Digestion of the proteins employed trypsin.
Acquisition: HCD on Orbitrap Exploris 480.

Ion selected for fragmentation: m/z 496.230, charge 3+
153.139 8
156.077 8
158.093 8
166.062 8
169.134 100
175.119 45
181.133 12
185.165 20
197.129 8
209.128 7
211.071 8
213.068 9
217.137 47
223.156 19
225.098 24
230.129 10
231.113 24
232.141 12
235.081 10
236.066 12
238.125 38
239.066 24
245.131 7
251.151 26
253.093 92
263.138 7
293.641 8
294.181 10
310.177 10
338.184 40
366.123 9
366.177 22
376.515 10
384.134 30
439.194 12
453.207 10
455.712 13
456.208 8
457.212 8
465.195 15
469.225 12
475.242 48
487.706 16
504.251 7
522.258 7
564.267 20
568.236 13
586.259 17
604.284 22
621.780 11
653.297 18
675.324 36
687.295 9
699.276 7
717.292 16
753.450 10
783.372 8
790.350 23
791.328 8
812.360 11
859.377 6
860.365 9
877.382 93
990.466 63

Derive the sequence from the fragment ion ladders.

The 3+ precursor ion, m/z 496.230, has neutral mass 1485.668 Da.

Take water plus a proton (19.018) as the start and read the y series from the C-terminus:
y1 175.119: +156.101 = R
y2 338.184: +163.065 = Y
y3 475.242: +137.058 = H
y4 604.284: +129.042 = E
y5 675.324: +71.040 = A
y6 790.350: +115.026 = D
y7 877.382: +87.032 = S
y8 990.466: +113.084 = L/I
From the last y ion to the intact peptide (MH+): 496.21 = an unread stretch

b ladder, read from the N-terminal end, beginning with a proton (1.007):
b2 245.131: +244.124 = maybe F + P, or L/I + M; order not shown
b? 812.360: +567.229 = an unread stretch

b 245.131 plus y 990.466 differs from the neutral mass plus two protons by 252.09 = maybe D + H; order not shown

The steps fix <244.124><252.09>LSDAEHYR, where a mass stands for residues that they leave open. Mass does not tell L from I, so L stands for either.

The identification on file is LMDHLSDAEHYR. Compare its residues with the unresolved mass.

LM accounts for the 244.124 gap (calc. 244.125).
DH accounts for the 252.09 gap (calc. 252.086).
Its calculated mass is 1485.667 Da, and the precursor gives 1485.668.

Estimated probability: 0.99
Peaks accounted for: y1 (175.119), y2 (338.184), y3 (475.242), y3²⁺ (238.125), y4 (604.284), y5 (675.324), y6 (790.350), y7 (877.382), y7²⁺ (439.194), y8 (990.466), y9²⁺ (564.267), y9³⁺ (376.515), y10²⁺ (621.780), y11²⁺ (687.295), b2 (245.131), b7 (812.360), y1-NH3 (158.093), y4-H2O²⁺ (293.641), y7-H2O (859.377), a2 (217.137), internal-HL-CO (223.156), internal-DH-CO (225.098), internal-HL (251.151), internal-DH (253.093), internal-DHL (366.177), internal-MDH (384.134), internal-DHLS (453.207)